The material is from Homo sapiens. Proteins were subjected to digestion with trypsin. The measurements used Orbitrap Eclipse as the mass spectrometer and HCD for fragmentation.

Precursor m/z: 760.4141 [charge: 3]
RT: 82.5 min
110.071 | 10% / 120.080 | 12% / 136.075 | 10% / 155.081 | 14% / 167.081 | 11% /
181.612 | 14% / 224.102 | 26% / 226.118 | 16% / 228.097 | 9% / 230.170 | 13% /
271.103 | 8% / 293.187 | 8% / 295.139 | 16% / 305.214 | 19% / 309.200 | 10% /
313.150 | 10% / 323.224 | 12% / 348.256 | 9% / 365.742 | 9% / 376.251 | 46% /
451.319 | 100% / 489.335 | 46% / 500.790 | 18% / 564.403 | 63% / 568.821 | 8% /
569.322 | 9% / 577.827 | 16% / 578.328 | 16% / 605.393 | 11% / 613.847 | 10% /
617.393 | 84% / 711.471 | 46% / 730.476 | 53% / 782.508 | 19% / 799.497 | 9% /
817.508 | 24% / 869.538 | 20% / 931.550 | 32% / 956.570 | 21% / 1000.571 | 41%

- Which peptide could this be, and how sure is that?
  (tmtpro)-ALQLSNS(ph)PGASSAFLK(tmtpro) (confidence 0.99)

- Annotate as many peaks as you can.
  120.080 [imm F], 155.081 [int(PG)], 226.118 [int(PGA)], 305.214 [whole tag], 313.150 [int(PGAS)], 348.256 [a1], 376.251 [b1], 451.319 [y1], 489.335 [b2], 564.403 [y2], 617.393 [b3], 711.471 [y3], 730.476 [b4], 782.508 [y4], 799.497 [b5-H2O], 817.508 [b5], 869.538 [y5], 931.550 [b6], 956.570 [y6], 1000.571 [b7-H3PO4]